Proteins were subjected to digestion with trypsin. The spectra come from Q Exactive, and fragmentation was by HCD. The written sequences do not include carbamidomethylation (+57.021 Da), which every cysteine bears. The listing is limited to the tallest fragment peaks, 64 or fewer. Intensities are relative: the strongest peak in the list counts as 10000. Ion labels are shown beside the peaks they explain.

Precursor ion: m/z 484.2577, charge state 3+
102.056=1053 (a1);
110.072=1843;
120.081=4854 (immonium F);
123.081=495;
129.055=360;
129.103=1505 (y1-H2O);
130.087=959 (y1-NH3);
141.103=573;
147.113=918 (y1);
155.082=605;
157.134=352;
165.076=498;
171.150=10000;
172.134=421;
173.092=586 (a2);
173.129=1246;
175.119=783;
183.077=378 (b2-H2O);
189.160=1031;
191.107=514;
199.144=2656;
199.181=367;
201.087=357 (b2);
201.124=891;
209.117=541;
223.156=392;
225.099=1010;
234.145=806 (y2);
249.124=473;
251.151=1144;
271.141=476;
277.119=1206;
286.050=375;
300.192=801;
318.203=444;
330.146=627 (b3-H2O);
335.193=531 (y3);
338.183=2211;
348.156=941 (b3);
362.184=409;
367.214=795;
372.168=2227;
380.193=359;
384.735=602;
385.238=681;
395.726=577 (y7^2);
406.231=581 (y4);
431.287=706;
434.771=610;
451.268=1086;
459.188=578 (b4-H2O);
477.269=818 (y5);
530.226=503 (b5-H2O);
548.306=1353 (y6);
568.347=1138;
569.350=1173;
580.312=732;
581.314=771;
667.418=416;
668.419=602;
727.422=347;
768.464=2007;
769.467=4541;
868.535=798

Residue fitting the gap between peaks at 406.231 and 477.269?
That is a gap of 71.038, so it matches alanine (A) (residue mass 71.037).

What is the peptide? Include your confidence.
EAFEAIK[GG]AAATSK, 99%